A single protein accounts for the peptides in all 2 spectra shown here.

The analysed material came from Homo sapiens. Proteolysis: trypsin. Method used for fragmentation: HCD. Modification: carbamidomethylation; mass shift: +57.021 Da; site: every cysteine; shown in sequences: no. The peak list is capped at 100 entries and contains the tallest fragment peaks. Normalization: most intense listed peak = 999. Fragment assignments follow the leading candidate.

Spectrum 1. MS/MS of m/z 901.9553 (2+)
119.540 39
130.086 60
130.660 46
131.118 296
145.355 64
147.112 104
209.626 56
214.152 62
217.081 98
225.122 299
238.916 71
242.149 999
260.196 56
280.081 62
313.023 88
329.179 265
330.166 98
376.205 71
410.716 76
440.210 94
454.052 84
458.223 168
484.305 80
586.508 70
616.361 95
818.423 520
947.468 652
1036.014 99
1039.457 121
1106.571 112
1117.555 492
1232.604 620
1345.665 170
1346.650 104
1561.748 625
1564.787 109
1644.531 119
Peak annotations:
130.086,y1-NH3
147.112,y1
214.152,a2
217.081,int. SE
225.122,b2-NH3
242.149,b2
260.196,y2
329.179,b3
330.166,int. SEL
440.210,b4-H2O
458.223,b4
484.305,y4-H2O
616.361,y5
818.423,y7
947.468,y8
1117.555,y10
1232.604,y11
1345.665,y12
1561.748,y14
Top hit: IQSELDGLQ(deam)SDNEILK - near certain

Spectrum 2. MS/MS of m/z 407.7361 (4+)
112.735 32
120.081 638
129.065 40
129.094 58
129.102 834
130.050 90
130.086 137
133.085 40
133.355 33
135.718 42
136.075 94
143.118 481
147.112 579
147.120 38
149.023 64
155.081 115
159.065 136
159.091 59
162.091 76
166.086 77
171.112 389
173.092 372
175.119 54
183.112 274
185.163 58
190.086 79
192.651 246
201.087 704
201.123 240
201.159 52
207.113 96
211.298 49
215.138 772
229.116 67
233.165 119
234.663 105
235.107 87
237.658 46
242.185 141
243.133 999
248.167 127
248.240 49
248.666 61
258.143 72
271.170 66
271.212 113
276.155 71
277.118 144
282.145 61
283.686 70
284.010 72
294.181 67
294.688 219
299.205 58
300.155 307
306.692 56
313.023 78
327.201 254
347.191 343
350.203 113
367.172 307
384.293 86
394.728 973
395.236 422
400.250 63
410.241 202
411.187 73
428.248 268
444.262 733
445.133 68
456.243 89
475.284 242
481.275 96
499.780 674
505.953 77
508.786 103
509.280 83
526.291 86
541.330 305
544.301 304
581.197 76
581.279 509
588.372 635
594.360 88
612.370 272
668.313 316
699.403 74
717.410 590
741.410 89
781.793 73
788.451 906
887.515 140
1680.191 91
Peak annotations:
129.102,y1-H2O
130.086,y1-NH3
143.118,int. GL-CO
147.112,y1
171.112,int. GL
173.092,int. EA-CO
201.087,int. EA
201.123,int. EV-CO
215.138,int. LE-CO
229.116,int. EV
242.185,b2
243.133,int. LE
258.143,y2-H2O
271.170,b5(2+)
271.212,a3
276.155,y2
282.145,int. GLE-H2O
294.688,y5(2+)
299.205,b3
300.155,int. GLE
306.692,b6(2+)
347.191,y3
350.203,y6-H2O(2+)
394.728,y7(2+)
428.248,int. KGLE
444.262,y8(2+)
475.284,y4
499.780,y9-H2O(2+)
508.786,y9(2+)
541.330,b5
544.301,y10(2+)
588.372,y5
594.360,b6-H2O
612.370,b6
699.403,y6-H2O
717.410,y6
741.410,b7
788.451,y7
887.515,y8
Top hit: LKGLEAEVAELKAEK - near certain

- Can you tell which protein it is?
  Centrosomal protein of 83 kDa (CEP83, Q9Y592).

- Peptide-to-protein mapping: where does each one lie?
  LKGLEAEVAELKAEK (224-238), IQSELDGLQSDNEILK (344-359).

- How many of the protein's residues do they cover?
  That is 31 of 701 residues, so 4%.